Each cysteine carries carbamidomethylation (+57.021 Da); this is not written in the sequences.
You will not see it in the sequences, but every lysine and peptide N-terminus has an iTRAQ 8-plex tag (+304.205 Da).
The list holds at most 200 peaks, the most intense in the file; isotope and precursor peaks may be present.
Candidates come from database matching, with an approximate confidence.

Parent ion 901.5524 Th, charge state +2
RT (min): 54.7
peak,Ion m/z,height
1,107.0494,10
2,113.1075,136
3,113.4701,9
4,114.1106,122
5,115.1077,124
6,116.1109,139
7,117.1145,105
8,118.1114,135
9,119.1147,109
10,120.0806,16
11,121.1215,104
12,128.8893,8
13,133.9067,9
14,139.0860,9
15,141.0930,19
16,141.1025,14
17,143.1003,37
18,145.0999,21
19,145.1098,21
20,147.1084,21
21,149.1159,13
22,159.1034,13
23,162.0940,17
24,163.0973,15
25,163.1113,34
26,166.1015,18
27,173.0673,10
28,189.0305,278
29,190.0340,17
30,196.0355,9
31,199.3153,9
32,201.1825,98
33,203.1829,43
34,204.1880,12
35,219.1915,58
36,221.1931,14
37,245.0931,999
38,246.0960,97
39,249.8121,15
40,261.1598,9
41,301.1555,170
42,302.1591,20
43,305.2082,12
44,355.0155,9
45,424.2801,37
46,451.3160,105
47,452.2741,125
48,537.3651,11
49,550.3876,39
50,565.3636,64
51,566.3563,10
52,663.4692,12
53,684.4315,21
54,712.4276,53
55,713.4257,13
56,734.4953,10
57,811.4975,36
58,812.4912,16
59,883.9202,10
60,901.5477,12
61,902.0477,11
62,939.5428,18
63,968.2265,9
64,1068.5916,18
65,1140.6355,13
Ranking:
1. FLFVQEAIVK (confidence 0.99)
Calculated mass: 1801.0963 Da
Error: -3.4 ppm
Share of listed intensity explained: 41%
Backbone bonds with an ion: 9 of 9
Source protein: Ribulose bisphosphate carboxylase large chain (cbbL, B0JVL8)
Protein's organism: Microcystis aeruginosa
Precursor neutral mass: 1801.090 Da
Ion assignments: [(113.1075, "reporter"), (114.1106, "reporter"), (115.1077, "reporter"), (116.1109, "reporter"), (117.1145, "reporter"), (118.1114, "reporter"), (119.1147, "reporter"), (121.1215, "reporter"), (305.2082, "cleaved tag"), (424.2801, "a1"), (451.3160, "y1"), (452.2741, "b1"), (537.3651, "a2"), (550.3876, "y2"), (565.3636, "b2"), (663.4692, "y3"), (684.4315, "a3"), (712.4276, "b3"), (713.4257, "b3 isotope"), (734.4953, "y4"), (811.4975, "b4"), (901.5477, "prec^2"), (902.0477, "prec^2 isotope"), (939.5428, "b5"), (1068.5916, "b6")]

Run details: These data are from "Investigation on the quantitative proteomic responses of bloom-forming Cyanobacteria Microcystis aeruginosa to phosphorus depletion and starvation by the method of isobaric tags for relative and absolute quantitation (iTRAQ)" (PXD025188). Origin (species): Microcystis aeruginosa. Sample details: strain: FACHB-905; material: cells; medium: BG-11 with varied phosphorus; time: 7 days; mixed conditions: phosphorus 5.4 mg/L (2 replicates), 0.054 mg/L (3 replicates), 0 mg/L (3 replicates); fraction: SCX fraction 5. Digestion enzyme: trypsin. MS2 spectra: HCD, acquired on Q Exactive HF.